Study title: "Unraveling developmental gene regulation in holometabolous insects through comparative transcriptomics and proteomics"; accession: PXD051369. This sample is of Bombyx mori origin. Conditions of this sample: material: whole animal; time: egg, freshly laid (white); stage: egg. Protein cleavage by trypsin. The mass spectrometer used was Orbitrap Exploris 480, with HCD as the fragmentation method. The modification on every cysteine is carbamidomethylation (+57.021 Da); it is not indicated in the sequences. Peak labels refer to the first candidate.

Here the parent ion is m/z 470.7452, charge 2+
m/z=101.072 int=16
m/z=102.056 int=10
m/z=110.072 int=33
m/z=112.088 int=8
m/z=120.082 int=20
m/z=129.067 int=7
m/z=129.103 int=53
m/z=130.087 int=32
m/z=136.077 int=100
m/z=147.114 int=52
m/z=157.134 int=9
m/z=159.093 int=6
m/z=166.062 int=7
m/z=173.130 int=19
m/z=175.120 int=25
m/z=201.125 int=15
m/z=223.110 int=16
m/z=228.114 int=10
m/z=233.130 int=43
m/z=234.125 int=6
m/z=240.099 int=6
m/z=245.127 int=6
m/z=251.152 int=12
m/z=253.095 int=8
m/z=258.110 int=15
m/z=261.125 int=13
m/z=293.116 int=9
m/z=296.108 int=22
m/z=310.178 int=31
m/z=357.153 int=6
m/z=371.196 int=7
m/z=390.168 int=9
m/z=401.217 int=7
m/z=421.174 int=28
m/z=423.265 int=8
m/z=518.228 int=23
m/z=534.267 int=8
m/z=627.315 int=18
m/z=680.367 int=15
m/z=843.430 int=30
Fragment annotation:
mz,ion
147.114,y1
310.178,y2
423.265,y3
680.367,y5
843.430,y6
261.125,b2
390.168,b3
518.228,b4
129.103,y1-18
130.087,y1-17
233.130,a2
240.099,internal EQ-18
258.110,internal EQ
293.116,internal YE
371.196,internal EQI
421.174,internal YEQ
101.072,Imm-Q
102.056,Imm-E
136.077,Imm-Y
Likeliest peptide: PYEQIYK
ID confidence: confident
Formula: C45H65N9O13
Calculated monoisotopic mass: 939.4702 Da
Error: +6.0 ppm
Matched intensity: 65%
Bonds covered: 6 of 6
Observed mass: 939.476 Da
Order not fixed by the main ion series: none